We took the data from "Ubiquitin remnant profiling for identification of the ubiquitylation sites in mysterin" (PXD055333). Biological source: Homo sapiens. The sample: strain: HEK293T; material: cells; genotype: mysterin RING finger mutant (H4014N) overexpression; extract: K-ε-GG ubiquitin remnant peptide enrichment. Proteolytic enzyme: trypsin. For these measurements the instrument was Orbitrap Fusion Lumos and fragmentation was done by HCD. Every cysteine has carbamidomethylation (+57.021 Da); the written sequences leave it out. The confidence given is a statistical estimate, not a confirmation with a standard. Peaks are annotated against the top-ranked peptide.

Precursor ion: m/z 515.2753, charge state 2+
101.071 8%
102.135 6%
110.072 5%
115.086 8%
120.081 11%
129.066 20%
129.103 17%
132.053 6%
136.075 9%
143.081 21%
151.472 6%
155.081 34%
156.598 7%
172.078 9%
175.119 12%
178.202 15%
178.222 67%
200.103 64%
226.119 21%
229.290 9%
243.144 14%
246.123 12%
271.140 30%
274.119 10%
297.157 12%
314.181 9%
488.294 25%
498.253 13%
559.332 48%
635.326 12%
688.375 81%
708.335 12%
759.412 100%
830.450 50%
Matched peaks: a2+ at 101.071 | int(AA-CO) at 115.086 | b2+ at 129.066 | int(AA) at 143.081 | y1+ at 175.119 | b3+ at 200.103 | a4+ at 243.144 | b4+ at 271.140 | int(AK[+114.0429]) at 314.181 | y3+ at 488.294 | y4+ at 559.332 | y5+ at 688.375 | y6+ at 759.412 | y7+ at 830.450
Match: GAAAAEAK[+114.0429]AR - 0.99
Theoretical neutral mass: 1028.5363 Da | Mass error: -0.3 ppm | Backbone bonds with an ion: 7 of 9 | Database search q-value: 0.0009 | Taxon: Homo sapiens | Cleavage: one end was not made by the enzyme | Stretches of unproven order: G1-A2, K8-A9